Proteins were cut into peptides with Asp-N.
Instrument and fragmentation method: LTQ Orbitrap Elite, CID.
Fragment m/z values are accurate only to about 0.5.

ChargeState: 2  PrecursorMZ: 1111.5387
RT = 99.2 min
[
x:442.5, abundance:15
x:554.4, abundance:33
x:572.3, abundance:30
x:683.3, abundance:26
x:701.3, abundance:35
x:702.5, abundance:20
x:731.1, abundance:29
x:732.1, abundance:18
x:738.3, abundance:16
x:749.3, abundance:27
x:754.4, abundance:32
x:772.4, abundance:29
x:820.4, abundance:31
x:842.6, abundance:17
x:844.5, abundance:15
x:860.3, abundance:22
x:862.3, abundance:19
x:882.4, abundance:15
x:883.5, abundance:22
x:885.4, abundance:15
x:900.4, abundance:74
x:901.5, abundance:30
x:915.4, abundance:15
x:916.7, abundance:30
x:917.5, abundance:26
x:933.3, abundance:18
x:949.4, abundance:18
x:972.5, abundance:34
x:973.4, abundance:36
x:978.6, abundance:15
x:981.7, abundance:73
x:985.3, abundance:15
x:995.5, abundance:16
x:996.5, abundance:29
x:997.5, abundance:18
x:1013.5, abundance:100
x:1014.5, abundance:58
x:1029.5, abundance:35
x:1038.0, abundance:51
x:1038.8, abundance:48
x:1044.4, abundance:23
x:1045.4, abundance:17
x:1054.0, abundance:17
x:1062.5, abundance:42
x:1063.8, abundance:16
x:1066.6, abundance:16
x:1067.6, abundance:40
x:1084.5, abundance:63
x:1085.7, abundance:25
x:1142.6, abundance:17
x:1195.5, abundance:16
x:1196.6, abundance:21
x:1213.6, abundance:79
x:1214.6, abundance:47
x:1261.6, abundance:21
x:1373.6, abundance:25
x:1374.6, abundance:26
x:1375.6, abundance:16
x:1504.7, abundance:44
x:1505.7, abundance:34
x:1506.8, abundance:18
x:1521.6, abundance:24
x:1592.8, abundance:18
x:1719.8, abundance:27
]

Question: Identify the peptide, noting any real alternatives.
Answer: DKSKIEAQLAEC(cam)MSQLELE, 99%

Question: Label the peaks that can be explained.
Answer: [(554.4, "b5-H2O"), (572.3, "b5"), (683.3, "b6-H2O"), (701.3, "b6"), (702.5, "b6 isotope"), (754.4, "b7-H2O"), (772.4, "b7"), (860.3, "b15^2"), (882.4, "b8-H2O"), (883.5, "b8-NH3"), (900.4, "b8"), (901.5, "b8 isotope"), (981.7, "b17^2"), (995.5, "b9-H2O"), (996.5, "b9-NH3"), (997.5, "b9-NH3 isotope"), (1013.5, "b9"), (1014.5, "b9 isotope"), (1038.0, "b18^2"), (1054.0, "y18^2"), (1066.6, "b10-H2O"), (1084.5, "b10"), (1085.7, "b10 isotope"), (1195.5, "b11-H2O"), (1196.6, "b11-NH3"), (1213.6, "b11"), (1214.6, "b11 isotope"), (1373.6, "b12"), (1374.6, "b12 isotope"), (1504.7, "b13"), (1505.7, "b13 isotope"), (1521.6, "y13"), (1719.8, "b15")]

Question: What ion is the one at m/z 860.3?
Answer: Peak m/z 860.3 -> b15^2: the first 15 residues (DKSKIEAQLAECMSQ), charge 2+.

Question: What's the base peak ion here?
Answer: m/z 1013.5 = b9; the first 9 residues (DKSKIEAQL), charge 1+.

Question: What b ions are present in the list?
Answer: b5, b6, b7, b8, b9, b10, b11, b12, b13, b15, b17 and b18.